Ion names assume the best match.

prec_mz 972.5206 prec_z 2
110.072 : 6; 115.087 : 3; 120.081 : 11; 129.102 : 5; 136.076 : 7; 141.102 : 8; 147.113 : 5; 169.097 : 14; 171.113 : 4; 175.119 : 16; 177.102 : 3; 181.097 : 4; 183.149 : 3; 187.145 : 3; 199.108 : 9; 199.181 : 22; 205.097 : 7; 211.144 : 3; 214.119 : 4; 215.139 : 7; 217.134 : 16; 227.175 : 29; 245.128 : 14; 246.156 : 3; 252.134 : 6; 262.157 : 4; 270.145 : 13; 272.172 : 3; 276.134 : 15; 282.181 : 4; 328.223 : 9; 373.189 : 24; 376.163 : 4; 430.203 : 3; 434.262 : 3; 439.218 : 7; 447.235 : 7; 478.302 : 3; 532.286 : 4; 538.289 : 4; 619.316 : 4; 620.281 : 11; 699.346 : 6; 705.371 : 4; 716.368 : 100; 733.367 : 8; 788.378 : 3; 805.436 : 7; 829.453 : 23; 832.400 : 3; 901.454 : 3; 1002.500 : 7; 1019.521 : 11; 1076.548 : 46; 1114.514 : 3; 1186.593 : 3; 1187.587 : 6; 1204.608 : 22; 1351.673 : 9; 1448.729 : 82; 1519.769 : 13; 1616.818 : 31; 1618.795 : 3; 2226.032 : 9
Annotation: 120.08 [imm. F]; 141.10 [int(PA-CO)]; 169.10 [int(PA)]; 171.11 [int(TP-CO)]; 175.12 [y1]; 181.10 [int(TP-H2O)]; 183.15 [int(LP-CO)]; 187.15 [int(LT-CO)]; 199.11 [int(TP)]; 199.18 [a2]; 211.14 [int(LP)]; 215.14 [int(LT)]; 217.13 [int(PF-CO)]; 227.18 [b2]; 245.13 [int(PF)]; 246.16 [y2]; 252.13 [int(TPA-H2O)]; 270.15 [int(TPA)]; 276.13 [int(FQ)]; 328.22 [b3]; 373.19 [int(PFQ)]; 376.16 [int(QGW(kyn))]; 478.30 [b5-H2O]; 532.29 [y5]; 619.32 [y6]; 620.28 [int(PFQGW(kyn))]; 699.35 [y7-NH3]; 716.37 [y7]; 733.37 [int(PFQGW(kyn)L)]; 829.45 [y8]; 1002.50 [y9-NH3]; 1019.52 [y9]; 1076.55 [y10]; 1186.59 [y11-H2O]; 1187.59 [y11-NH3]; 1204.61 [y11]; 1351.67 [y12]; 1448.73 [y13]; 1519.77 [y14]; 1616.82 [y15]
Sequences that fit:
#1 ILTPAPFQGW(kyn)LPSGTQAR 90%
Chemical formula: C89H138N24O25 | Mass error: +0.1 ppm | Intensity explained: 85% | Cleavages seen: 14 of 17 | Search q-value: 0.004 | Order not fixed by the main ion series: G14-Q16

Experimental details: Organisms in this study: Spodoptera frugiperda and Trichoplusia ni. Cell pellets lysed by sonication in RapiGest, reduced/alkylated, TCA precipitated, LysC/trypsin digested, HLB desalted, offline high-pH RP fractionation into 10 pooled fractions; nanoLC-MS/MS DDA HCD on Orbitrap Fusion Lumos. The digest was prepared with trypsin. Processing: isotope clusters collapsed and converted to charge 1; other peaks left as measured.